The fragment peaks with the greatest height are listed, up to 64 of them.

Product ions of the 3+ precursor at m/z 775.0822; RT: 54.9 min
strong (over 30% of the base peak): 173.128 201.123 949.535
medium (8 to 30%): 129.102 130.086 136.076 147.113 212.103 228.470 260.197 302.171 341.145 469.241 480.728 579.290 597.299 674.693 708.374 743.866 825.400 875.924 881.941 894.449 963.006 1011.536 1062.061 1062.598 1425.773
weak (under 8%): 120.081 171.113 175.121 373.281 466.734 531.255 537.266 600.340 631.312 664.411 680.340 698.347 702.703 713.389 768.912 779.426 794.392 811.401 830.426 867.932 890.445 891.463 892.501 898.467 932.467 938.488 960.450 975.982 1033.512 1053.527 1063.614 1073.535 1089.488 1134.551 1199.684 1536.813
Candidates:
- SITPNEKQPEHLGLDQYIIK (0.99)
Molecular formula: C104H167N27O33 | Precursor error: +1.2 ppm | Share of listed intensity explained: 69% | Cleavages seen: 13 of 19 | Source protein: Calcium uptake protein 1, mitochondrial (MICU1, Q9BPX6) | Position in protein: 155-174 | Measured neutral mass: 2322.225 Da | Order not fixed by the main ion series: S1-I2, N5-Q8, P9-E10, G13-L14
Ion assignments:
y_1: 147.113
y_2: 260.197
y_3: 373.281
y_6: 779.426
y_8: 949.535
y_10: 1199.684
y_10^2: 600.340
y_12: 1425.773
y_12^2: 713.389
y_16^2: 963.006
y_17^2: 1011.536
y_17^3: 674.693
y_18^2: 1062.061
y_18^3: 708.374
b_2: 201.123
b_3: 302.171
b_8: 898.467
b_11^2: 631.312
b_15^2: 830.426
b_16^2: 894.449
b_17^2: 975.982
y_1-H2O: 129.102
y_1-NH3: 130.086
y_13-NH3: 1536.813
y_13-NH3^2: 768.912
a_2: 173.128
int LG: 171.113
int PN: 212.103
int PNE: 341.145
int PNEK: 469.241
int PNEKQ: 597.299
imm. Y: 136.076

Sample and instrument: The material is from Homo sapiens. Pull-down of endogenously NeonGreen-tagged DNA polymerase theta (Polθ) from nuclear extracts of HEK-293T knock-in cells to identify its binding partners, compared with the same beads incubated in extracts of untagged parental HEK cells. The study addresses how Polθ repairs DNA double-strand breaks in mitosis and interacts with homologous recombination proteins; three independent experiments were analysed. Nuclear extracts (5 mg) immunoprecipitated with mNeonGreen-Trap magnetic agarose beads, on-bead trypsin/LysC digestion, C18 StageTip desalting; label-free nanoLC-MS/MS on Orbitrap Exploris 480. Sample details: strain: HEK-293T; material: nuclear extract; extract: mNeonGreen-Trap immunoprecipitation. Digestion enzyme: trypsin. Acquisition: HCD on Orbitrap Exploris 480.